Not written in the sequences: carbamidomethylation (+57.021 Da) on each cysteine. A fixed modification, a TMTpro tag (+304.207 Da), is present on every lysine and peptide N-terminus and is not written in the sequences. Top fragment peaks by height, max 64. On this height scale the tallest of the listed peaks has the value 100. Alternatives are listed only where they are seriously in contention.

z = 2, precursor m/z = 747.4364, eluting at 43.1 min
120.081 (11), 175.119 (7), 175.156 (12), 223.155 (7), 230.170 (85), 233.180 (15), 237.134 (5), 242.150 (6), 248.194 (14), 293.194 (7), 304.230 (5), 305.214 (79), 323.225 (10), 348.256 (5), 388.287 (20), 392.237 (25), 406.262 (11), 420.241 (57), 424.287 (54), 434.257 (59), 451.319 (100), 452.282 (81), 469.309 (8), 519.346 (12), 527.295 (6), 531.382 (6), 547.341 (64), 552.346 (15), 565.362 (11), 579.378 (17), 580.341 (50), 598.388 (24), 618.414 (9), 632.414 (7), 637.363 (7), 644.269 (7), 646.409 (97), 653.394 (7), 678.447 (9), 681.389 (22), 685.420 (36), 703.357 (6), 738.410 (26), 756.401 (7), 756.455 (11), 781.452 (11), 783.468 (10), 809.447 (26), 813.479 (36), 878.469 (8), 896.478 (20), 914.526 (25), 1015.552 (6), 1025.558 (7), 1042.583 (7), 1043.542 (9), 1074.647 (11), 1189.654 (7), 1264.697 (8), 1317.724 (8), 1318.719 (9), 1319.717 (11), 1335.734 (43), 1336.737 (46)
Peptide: FQTGASFK, 0.99
PTMs: only the fixed ones | Explained intensity: 46% | Cleavages seen: 7 of 7 | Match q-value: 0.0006 | Source protein: Isoform XA of Plasma membrane calcium-transporting ATPase 4 (Atp2b4, Q64542-2) | Position in protein: 1110-1117 | Species: Rattus norvegicus | Order taken from the database: none
Ion assignments:
120.081 11 imm F
175.119 7 unknown
175.156 12 unknown
223.155 7 unknown
230.170 85 unknown
233.180 15 unknown
237.134 5 unknown
242.150 6 unknown
248.194 14 unknown
293.194 7 unknown
304.230 5 unknown
305.214 79 tag ion
323.225 10 unknown
348.256 5 unknown
388.287 20 unknown
392.237 25 unknown
406.262 11 unknown
420.241 57 unknown
424.287 54 a1
434.257 59 unknown
451.319 100 y1
452.282 81 b1
469.309 8 unknown
519.346 12 unknown
527.295 6 unknown
531.382 6 unknown
547.341 64 unknown
552.346 15 a2
565.362 11 unknown
579.378 17 unknown
580.341 50 b2
598.388 24 y2
618.414 9 unknown
632.414 7 unknown
637.363 7 unknown
644.269 7 unknown
646.409 97 unknown
653.394 7 a3
678.447 9 unknown
681.389 22 b3
685.420 36 y3
703.357 6 unknown
738.410 26 b4
756.401 7 unknown
756.455 11 y4
781.452 11 a5
783.468 10 unknown
809.447 26 b5
813.479 36 y5
878.469 8 b6-H2O
896.478 20 b6
914.526 25 y6
1015.552 6 a7
1025.558 7 y7-NH3
1042.583 7 y7
1043.542 9 b7
1074.647 11 unknown
1189.654 7 unknown
1264.697 8 unknown
1317.724 8 unknown
1318.719 9 unknown
1319.717 11 unknown
1335.734 43 unknown
1336.737 46 unknown

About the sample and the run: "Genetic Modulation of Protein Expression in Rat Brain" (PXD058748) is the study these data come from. The sample was obtained from Rattus norvegicus. Proteolysis: trypsin. Spectra were recorded on Orbitrap Fusion using HCD fragmentation.